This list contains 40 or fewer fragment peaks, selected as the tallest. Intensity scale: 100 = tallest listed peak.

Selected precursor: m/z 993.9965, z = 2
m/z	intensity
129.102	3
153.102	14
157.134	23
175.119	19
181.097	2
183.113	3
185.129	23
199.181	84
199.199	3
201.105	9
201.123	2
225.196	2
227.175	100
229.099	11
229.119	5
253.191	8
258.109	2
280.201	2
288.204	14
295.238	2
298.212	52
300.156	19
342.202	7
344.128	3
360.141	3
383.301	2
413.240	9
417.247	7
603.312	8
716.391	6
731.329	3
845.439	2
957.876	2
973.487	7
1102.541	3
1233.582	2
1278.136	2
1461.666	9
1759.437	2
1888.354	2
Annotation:
y1 +R 175.12
y2 +I 288.20
y3 +E 417.25
y4 +E[Carbamidomethyl] 603.31
y5 +I 716.39
y6 +E 845.44
y7 +Q 973.49
y8 +E 1102.54
y9 +M 1233.58
y11 +PM 1461.67
y11(2+) 731.33
b2 +LL 227.18
b3 +A 298.21
b3-H2O 280.20
a2 199.18
internal LA-CO 157.13
internal LA 185.13
internal PM-CO 201.11
internal LD-CO 201.12
internal PM 229.10
internal LD 229.12
internal EQ 258.11
internal IE[Carbamidomethyl] 300.16
internal DPM 344.13
internal PMM 360.14
internal LALD 413.24
Top hit: LLALDPMMEQEIE[Carbamidomethyl]EIR
Confidence: 0.75
Close rivals: something else, 0.25
Observed mass: 1985.978 Da

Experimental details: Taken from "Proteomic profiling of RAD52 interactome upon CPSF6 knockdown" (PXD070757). Sample from Homo sapiens. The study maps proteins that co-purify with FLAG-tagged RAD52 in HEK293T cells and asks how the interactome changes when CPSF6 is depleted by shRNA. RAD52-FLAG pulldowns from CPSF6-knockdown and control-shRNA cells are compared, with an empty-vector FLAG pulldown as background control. Cells lysed in HEPES/Triton buffer, anti-FLAG M2 agarose immunoprecipitation, SDS elution, short SDS-PAGE run, in-gel trypsin digestion, nanoLC-MS/MS on Q Exactive. Protein cleavage by trypsin. Spectra were recorded on Q Exactive using HCD fragmentation.